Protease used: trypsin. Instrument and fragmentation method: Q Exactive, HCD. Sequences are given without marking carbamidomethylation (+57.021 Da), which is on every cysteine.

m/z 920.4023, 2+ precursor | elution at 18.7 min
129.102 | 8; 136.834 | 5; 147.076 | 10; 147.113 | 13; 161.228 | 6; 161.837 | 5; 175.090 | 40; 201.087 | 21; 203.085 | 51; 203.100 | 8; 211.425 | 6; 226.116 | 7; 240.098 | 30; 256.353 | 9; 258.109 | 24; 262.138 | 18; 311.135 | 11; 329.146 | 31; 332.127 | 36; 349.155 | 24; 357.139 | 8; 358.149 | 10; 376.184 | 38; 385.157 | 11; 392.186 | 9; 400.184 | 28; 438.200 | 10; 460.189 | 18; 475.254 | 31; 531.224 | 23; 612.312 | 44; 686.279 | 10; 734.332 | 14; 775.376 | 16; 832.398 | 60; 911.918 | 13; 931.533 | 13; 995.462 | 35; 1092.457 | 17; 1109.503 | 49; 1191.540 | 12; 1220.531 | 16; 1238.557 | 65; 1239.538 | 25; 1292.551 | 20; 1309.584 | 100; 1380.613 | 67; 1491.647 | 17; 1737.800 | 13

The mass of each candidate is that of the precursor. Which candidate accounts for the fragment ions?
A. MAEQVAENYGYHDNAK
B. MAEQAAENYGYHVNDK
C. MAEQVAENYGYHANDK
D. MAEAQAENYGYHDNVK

MAEQAAENYGYHVNDK (B). Tally of matched b and y ions: 5 for A, 16 for B, 7 for C and 12 for D.

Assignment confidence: 99%
Fragment matches:
y(1)-H2O 129.102
y(1) 147.113
a(2) 175.090
int AE 201.087
b(2) 203.085
int EQ-H2O 240.098
int EQ 258.109
y(2) 262.138
int AEQ-H2O 311.135
int AEQ 329.146
b(3) 332.127
int GYH 358.149
y(3) 376.184
int AEQA 400.184
b(4) 460.189
y(4) 475.254
b(5) 531.224
y(5) 612.312
y(6) 775.376
y(7) 832.398
y(8) 995.462
y(9) 1109.503
y(10)-H2O 1220.531
y(10) 1238.557
y(11)-NH3 1292.551
y(11) 1309.584
y(12) 1380.613
y(13)-NH3 1491.647